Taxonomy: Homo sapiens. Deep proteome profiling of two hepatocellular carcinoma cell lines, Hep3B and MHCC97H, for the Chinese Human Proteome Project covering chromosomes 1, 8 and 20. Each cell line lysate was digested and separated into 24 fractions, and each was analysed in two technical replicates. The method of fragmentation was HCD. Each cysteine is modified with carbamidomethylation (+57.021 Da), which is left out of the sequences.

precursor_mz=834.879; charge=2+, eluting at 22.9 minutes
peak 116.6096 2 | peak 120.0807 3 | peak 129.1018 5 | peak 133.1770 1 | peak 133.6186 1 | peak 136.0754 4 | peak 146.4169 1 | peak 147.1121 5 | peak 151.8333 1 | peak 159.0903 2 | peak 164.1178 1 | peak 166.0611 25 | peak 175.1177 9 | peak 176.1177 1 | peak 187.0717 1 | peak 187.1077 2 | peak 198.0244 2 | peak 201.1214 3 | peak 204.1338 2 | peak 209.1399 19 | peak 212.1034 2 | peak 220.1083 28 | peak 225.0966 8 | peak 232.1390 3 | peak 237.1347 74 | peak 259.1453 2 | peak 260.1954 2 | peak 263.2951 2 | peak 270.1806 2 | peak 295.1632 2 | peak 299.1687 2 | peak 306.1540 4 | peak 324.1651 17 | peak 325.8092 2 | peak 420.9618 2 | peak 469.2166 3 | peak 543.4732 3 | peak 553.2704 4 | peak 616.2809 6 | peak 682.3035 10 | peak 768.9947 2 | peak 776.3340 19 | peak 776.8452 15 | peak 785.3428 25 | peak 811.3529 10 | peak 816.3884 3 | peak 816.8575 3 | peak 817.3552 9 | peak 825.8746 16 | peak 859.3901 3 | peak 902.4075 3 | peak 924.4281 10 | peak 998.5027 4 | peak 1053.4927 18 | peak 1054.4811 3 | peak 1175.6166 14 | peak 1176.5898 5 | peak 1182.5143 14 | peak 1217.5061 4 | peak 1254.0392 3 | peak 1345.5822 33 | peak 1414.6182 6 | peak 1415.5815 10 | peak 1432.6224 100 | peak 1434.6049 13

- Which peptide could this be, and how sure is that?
  VHSYEELEENYTR (99%)

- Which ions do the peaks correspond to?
  y11+ 1432.6224
b2+ 237.1347
y10+ 1345.5822
y12++ 785.3428
y12-H2O++ 776.3340
a2+ 209.1399
y8+ 1053.4927
b3+ 324.1651
precursor-H2O++ 825.8746
y12-NH3++ 776.8452
y9+ 1182.5143
y5+ 682.3035
y11-NH3+ 1415.5815
y7+ 924.4281
y6+ 811.3529
y1+ 175.1177
internal-HS 225.0966
y11-H2O+ 1414.6182
b5+ 616.2809
b3-H2O+ 306.1540
imm. Y 136.0754
y4+ 553.2704
b4-H2O+ 469.2166
y2-NH3+ 259.1453

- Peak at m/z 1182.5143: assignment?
  Peak m/z 1182.5143 -> y9+: the last 9 residues (EELEENYTR), charge 1+.

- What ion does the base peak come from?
  m/z 1432.6224 corresponds to y11+, i.e. the last 11 residues (SYEELEENYTR), charge 1+.

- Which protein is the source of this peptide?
  Pyruvate carboxylase, mitochondrial (PC, P11498), residues 207 to 219.

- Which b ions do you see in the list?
  b2, b3 and b5.